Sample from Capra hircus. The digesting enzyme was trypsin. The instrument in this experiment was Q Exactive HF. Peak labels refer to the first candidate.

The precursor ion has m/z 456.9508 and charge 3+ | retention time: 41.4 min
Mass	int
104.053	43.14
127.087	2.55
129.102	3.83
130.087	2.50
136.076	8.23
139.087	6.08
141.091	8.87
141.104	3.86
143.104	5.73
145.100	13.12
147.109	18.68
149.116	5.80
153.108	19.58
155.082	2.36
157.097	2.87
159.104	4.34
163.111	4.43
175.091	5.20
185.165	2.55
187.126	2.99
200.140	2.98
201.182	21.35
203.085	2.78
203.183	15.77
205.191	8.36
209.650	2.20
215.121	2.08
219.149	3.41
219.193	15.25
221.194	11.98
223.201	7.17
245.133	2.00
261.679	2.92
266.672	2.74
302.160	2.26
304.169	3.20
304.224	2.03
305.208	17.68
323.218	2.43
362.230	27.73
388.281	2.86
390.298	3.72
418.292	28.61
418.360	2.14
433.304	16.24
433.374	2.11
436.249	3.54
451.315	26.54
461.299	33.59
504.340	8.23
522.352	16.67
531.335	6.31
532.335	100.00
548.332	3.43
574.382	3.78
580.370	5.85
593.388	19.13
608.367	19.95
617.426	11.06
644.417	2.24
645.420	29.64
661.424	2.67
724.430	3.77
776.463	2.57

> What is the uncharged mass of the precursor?
1367.831 Da, where the mass equals 3 times (m/z − 1.00728).

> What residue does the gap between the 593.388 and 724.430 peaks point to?
The match is methionine (M): gap 131.042, residue mass 131.040.

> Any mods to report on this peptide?
Yes. Modification list: an iTRAQ 8-plex tag on the N-terminus and an iTRAQ 8-plex tag on K7.

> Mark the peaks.
y1 +K(+304.21) 451.32; y2 +A 522.35; y2++ 261.68; y3 +A 593.39; y4 +M 724.43; b1 +(+304.21)-L 418.29; b2 +N 532.34; b3 +I 645.42; b4 +M 776.46; y1-H2O 433.30; a1 390.30; a2 504.34; a3 617.43; int MA 203.09; imm M 104.05; cleaved tag 305.21

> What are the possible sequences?
1) (+304.21)-LNIMAAK(+304.21) (0.99)

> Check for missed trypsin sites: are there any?
Missed sites: 0.

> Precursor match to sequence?
The m/z should be 456.9546 in theory, so the error is -8.3 ppm.